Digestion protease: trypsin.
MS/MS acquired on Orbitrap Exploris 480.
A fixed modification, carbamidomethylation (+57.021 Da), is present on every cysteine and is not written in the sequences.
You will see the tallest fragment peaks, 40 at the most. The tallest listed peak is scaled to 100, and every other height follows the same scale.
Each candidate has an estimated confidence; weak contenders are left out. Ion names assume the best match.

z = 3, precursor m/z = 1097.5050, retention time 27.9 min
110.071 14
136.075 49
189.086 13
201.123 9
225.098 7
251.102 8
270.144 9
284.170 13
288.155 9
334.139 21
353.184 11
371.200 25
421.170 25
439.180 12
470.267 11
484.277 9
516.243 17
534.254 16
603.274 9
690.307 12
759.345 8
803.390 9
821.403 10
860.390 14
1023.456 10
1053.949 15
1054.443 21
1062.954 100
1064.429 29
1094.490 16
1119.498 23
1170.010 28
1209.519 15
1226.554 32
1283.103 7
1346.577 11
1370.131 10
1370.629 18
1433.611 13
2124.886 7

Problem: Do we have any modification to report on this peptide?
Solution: No reportable modification.

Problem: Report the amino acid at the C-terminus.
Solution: Lysine (K).

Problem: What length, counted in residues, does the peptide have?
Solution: Residues: 29.

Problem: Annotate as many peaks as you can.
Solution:
m/z 284.170: y2
m/z 371.200: y3
m/z 470.267: y4
m/z 759.345: y6
m/z 860.390: y7
m/z 1023.456: y8
m/z 1094.490: y9
m/z 1209.519: y10
m/z 1346.577: y11
m/z 1433.611: y12
m/z 2124.886: y18
m/z 1062.954: y18(2+)
m/z 1119.498: y19(2+)
m/z 1170.010: y20(2+)
m/z 1226.554: y21(2+)
m/z 1283.103: y22(2+)
m/z 1370.131: y24(2+)
m/z 189.086: b2
m/z 439.180: b4
m/z 1053.949: y18-H2O(2+)
m/z 1054.443: y18-NH3(2+)
m/z 334.139: b3-H2O
m/z 421.170: b4-H2O
m/z 534.254: b5-H2O
m/z 821.403: b8-H2O
m/z 201.123: int. SL
m/z 225.098: int. SH
m/z 251.102: int. YS
m/z 270.144: int. SLS-H2O
m/z 288.155: int. SLS
m/z 110.071: imm H
m/z 136.075: imm Y
m/z 1370.629: y24(2+)+i

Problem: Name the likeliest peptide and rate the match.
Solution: STYSLSSILTLPSSEYQSHDAYTCEVSHK 0.99

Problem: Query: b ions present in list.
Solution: b2 and b4.

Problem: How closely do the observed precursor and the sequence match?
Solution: Against the calculated m/z of 1097.5101, the error is -4.7 ppm.

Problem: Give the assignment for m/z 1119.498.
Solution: m/z 1119.498 is due to y19(2+), that is, the last 19 residues (LPSSEYQSHDAYTCEVSHK), charge 2+.